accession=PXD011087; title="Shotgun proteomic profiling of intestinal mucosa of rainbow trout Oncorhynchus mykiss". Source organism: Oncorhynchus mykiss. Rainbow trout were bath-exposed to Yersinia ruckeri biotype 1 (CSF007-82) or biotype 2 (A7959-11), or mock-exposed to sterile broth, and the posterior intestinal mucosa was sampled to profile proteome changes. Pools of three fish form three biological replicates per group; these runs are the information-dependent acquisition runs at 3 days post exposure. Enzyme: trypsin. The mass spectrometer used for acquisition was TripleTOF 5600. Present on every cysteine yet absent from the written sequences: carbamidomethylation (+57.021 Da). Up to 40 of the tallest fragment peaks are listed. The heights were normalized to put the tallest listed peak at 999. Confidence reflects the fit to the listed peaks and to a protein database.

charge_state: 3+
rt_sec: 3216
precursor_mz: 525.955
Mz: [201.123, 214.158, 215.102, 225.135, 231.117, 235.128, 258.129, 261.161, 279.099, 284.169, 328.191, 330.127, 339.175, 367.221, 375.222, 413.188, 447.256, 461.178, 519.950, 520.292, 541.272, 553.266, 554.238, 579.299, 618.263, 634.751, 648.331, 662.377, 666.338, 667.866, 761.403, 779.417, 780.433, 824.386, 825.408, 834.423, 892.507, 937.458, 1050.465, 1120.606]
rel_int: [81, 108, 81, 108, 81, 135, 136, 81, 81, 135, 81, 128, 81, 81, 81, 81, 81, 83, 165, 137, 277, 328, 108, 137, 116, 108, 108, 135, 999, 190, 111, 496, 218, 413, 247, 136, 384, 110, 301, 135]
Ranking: {"QLDVDILISGHTHK": "99%"}
PTMs: none
Formula: C69H114N20O22
Theoretical neutral mass: 1574.8417 Da
Bonds covered: 7 of 13
Observed mass: 1574.843 Da
Stretches of unproven order: Q1-L2, D3-V4, D5-I6, G10-T12, H13-K14
Assignments: 666.338 y6 | 779.417 y7 | 892.507 y8 | 553.266 b5-H2O | 667.866 y12^2 | 519.950 precursor-H2O^3 | 579.299 y5 | 284.169 y2 | 1120.606 y10 | 761.403 y7-H2O | 214.158 a2 | 554.238 b5-NH3 | 648.331 y6-H2O | 201.123 int. IS | 215.102 int. DV